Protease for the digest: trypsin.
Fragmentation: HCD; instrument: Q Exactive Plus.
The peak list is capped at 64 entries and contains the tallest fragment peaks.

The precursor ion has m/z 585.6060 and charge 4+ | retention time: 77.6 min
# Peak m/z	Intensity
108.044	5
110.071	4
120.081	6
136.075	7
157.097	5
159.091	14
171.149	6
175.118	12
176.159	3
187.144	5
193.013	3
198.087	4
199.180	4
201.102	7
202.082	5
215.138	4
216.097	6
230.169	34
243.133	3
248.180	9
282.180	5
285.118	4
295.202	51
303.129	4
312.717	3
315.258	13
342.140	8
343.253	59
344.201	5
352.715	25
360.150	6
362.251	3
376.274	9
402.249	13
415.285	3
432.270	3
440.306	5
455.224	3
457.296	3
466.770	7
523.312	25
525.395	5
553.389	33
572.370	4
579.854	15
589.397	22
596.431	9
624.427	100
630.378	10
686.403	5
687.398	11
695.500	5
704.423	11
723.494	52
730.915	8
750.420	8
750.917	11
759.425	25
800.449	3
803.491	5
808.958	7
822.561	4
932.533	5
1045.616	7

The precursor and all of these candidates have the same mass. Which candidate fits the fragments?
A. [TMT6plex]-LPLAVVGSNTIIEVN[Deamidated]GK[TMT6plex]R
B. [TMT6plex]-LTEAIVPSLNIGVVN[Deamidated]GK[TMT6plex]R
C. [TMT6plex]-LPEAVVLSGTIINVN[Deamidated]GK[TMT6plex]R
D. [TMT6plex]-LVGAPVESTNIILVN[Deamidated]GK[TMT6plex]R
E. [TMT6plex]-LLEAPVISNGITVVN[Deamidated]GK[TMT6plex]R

The answer is A, [TMT6plex]-LPLAVVGSNTIIEVN[Deamidated]GK[TMT6plex]R. Match counts for b and y ions: 23 for A, 8 for B, 9 for C, 8 for D and 8 for E.

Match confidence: 99%
Peak identities: b4 at 624.427 | b1 at 343.253 | b5 at 723.494 | y3(2+) at 295.202 | intact tag at 230.169 | b3 at 553.389 | y7(2+) at 523.312 | y12(2+) at 759.425 | y4(2+) at 352.715 | y3 at 589.397 | y8(2+) at 579.854 | a1 at 315.258 | y5(2+) at 402.249 | y1 at 175.118 | y4 at 704.423 | y10(2+) at 687.398 | y12-NH3(2+) at 750.917 | y9(2+) at 630.378 | a4 at 596.431 | y12-H2O(2+) at 750.420 | y11(2+) at 730.915 | y6(2+) at 466.770 | y7 at 1045.616 | y13(2+) at 808.958 | internal GSNT at 360.150 | internal NT at 216.097 | a3 at 525.395 | b2 at 440.306 | internal TI-CO at 187.144 | y6 at 932.533 | internal VG at 157.097 | y5 at 803.491 | a5 at 695.500 | internal SN at 202.082 | internal PLA at 282.180 | y4-NH3(2+) at 344.201 | y3-NH3 at 572.370 | internal TI at 215.138 | b6 at 822.561 | internal SNT-H2O at 285.118 | internal SNT at 303.129 | internal NT-H2O at 198.087 | y13-NH3(2+) at 800.449 | internal GK[TMT6plex] at 415.285 | internal IE at 243.133